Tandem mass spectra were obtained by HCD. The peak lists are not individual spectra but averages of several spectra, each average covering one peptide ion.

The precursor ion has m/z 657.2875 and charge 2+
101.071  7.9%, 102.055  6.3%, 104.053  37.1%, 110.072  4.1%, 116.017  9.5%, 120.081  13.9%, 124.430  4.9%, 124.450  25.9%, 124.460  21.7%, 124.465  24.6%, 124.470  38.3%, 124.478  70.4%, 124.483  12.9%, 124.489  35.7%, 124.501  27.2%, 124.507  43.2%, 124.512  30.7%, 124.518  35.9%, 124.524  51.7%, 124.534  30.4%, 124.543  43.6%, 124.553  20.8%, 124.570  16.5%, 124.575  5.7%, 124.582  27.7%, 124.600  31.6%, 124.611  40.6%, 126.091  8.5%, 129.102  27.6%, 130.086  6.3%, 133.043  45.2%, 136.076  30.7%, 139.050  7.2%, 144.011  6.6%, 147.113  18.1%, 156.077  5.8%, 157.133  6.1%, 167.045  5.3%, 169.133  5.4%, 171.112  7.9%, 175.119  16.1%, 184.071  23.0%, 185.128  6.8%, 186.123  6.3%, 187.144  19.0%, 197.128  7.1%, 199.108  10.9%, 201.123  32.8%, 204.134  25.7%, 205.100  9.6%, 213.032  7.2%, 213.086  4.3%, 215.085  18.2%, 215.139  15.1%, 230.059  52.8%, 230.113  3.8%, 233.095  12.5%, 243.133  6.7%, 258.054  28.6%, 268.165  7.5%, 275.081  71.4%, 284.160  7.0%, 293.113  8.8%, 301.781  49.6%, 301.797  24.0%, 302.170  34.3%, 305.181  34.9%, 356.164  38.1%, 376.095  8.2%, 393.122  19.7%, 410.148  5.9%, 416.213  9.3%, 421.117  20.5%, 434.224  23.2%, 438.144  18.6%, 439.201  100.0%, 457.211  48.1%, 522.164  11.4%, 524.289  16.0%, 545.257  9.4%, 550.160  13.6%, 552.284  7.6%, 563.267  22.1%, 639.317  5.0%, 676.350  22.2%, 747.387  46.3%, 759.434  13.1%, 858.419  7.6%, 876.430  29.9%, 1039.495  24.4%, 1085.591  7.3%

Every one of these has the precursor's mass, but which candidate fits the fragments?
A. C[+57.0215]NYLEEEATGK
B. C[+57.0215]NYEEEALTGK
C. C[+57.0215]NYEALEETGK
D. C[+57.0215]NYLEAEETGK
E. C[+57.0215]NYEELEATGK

C
A count of matched b and y ions gives 7 for A, 8 for B, 11 for C, 9 for D and 8 for E.

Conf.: 0.99
Interpreted peaks: 102.055 -> imm(E), 129.102 -> y1-H2O, 130.086 -> y1-NH3, 133.043 -> a1, 136.076 -> imm(Y), 147.113 -> y1, 186.123 -> y2-H2O, 204.134 -> y2, 258.054 -> b2-NH3, 275.081 -> b2, 305.181 -> y3, 410.148 -> a3, 416.213 -> y4-H2O, 421.117 -> b3-NH3, 434.224 -> y4, 438.144 -> b3, 545.257 -> y5-H2O, 550.160 -> b4-NH3, 563.267 -> y5, 676.350 -> y6, 747.387 -> y7, 858.419 -> y8-H2O, 876.430 -> y8, 1039.495 -> y9